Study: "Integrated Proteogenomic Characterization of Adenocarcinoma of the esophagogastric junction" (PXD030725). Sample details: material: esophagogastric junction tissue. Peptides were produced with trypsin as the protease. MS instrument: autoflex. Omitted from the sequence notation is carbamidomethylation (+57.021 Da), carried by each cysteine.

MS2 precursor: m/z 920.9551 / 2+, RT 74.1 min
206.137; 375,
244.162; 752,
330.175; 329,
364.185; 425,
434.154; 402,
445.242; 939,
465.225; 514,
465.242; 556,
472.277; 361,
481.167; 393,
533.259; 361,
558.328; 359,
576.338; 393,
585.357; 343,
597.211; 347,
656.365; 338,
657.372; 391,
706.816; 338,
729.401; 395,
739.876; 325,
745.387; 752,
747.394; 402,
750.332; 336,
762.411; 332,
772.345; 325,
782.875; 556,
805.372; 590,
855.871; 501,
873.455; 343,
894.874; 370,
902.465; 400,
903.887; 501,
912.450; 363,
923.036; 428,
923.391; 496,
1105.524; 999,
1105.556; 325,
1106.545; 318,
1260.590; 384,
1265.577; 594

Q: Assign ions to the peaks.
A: 244.162 y2, 364.185 b3, 445.242 b4-H2O, 472.277 y4, 558.328 b5-H2O, 576.338 b5, 585.357 y5, 745.387 y6, 782.875 y13++, 912.450 precursor-NH3++, 1105.524 y9, 1265.577 y10

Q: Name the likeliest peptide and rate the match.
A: LYSVLCCTVCLDLPK
ID confidence: 99%

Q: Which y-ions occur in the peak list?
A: y2, y4, y5, y6, y9, y10 and y13.

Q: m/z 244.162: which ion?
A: The signal at m/z 244.162 is annotated y2: the last 2 residues (PK), charge 1+.

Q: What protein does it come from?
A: Zinc finger TRAF-type-containing protein 1 (ZFTRAF1, P0DTL6), residues 105 to 119.